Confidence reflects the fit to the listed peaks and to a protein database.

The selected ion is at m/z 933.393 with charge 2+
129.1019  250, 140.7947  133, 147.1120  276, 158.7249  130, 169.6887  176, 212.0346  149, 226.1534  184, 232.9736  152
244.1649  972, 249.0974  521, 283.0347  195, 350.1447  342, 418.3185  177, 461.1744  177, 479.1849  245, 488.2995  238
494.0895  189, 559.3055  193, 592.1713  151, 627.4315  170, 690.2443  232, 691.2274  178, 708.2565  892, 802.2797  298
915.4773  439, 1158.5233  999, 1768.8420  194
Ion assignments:
  147.1120 y1 +K
  244.1649 y2 +P
  559.3055 y5 +SDI
  1158.5233 y11
  249.0974 b2 +[Gln->pyro-Glu]-QH
  350.1447 b3 +T
  479.1849 b4 +E
  708.2565 b6 +ND
  129.1019 y1-H2O
  226.1534 y2-H2O
  461.1744 b4-H2O
  690.2443 b6-H2O
  691.2274 b6-NH3
Match: [Gln->pyro-Glu]-QHTENDPGNSEDSDIPK (confidence 0.90)
Molecular formula: C75H112N22O34 | Calculated monoisotopic mass: 1864.7711 Da | Share of listed intensity explained: 66% | Backbone bonds with an ion: 7 of 16 | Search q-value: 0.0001 | Protein match: Thioredoxin-like 1 (TXNL1, A0A671V7N9) | Protein positions: 105-121

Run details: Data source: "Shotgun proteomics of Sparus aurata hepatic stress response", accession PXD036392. The origin of the sample is Sparus aurata. Recorded for this sample: material: liver; trial: net handling; time: 45 days. The sample was digested using trypsin. Acquired on Q Exactive.